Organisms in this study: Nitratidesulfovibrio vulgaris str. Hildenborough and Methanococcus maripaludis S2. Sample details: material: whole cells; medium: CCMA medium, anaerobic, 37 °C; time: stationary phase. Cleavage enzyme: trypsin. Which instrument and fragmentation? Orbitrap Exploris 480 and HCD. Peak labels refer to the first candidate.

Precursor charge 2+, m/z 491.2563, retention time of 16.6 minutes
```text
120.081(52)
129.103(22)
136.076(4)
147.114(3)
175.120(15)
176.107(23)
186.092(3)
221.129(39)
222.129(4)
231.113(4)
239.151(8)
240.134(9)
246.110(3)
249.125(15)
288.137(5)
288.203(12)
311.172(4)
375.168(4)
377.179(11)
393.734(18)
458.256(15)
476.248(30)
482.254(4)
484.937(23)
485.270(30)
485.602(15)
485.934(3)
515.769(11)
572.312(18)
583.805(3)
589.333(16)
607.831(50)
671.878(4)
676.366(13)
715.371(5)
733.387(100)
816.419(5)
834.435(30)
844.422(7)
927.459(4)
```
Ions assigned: 175.120 is y1 +R, 377.179 is y3 +SD, 476.248 is y4 +V, 589.333 is y5 +I, 676.366 is y6 +S, 733.387 is y7 +G, 834.435 is y8 +T, 249.125 is b2 +FT, 572.312 is y5-NH3, 715.371 is y7-H2O, 816.419 is y8-H2O, 231.113 is b2-H2O, 288.137 is b3-H2O, 375.168 is b4-H2O, 221.129 is a2, 482.254 is prec-H2O++, 246.110 is internal TGS, 120.081 is immonium F
Leading candidate: FTGSIVSDR - almost certain
Molecular formula: C42H68N12O15
Precursor error: +5.4 ppm
Explained intensity: 57%
Cleavages seen: 7 of 8
Protein match: Large ribosomal subunit assembly factor BipA (typA, Q729W6)
Residues: 488-496
Organism: Nitratidesulfovibrio vulgaris
Order not fixed by the main ion series: S7-D8